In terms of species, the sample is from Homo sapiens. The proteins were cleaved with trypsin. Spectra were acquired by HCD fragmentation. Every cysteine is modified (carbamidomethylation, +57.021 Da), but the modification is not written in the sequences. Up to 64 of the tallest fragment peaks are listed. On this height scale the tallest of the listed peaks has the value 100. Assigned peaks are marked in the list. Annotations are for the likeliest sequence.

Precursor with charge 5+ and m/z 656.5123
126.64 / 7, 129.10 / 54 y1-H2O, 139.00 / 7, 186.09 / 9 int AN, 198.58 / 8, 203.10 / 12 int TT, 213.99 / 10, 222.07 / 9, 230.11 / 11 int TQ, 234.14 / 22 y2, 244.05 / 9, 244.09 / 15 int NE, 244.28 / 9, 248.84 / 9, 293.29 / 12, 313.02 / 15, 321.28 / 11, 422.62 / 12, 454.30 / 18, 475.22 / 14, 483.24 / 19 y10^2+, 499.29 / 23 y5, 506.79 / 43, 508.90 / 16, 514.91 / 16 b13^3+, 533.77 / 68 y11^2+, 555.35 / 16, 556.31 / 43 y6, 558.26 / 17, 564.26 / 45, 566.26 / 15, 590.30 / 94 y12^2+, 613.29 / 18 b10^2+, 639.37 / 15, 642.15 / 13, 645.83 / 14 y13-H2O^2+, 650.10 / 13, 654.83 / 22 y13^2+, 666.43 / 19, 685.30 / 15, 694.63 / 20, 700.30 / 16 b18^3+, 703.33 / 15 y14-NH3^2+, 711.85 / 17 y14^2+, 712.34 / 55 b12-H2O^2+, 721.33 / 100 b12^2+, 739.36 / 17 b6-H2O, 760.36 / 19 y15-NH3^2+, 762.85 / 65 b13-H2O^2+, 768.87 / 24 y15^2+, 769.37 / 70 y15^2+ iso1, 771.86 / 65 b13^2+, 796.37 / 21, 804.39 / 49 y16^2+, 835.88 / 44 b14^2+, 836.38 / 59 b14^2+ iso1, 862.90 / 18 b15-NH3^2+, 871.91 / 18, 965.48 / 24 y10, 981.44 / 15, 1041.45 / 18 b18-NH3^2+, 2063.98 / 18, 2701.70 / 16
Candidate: KFEQSHLHMSSETQANNELTTNGHGPPASK with an M+1 precursor (prob. 90%)
Modifications: none | Theoretical neutral mass: 3276.5218 Da | Intensity explained: 70% | Source protein: DNA polymerase delta subunit 3 (POLD3, Q15054) | Position in protein: 154-183 | Residues whose order the peaks leave open: K1-S10, S11-E12, T21-H24, P26-A28, S29-K30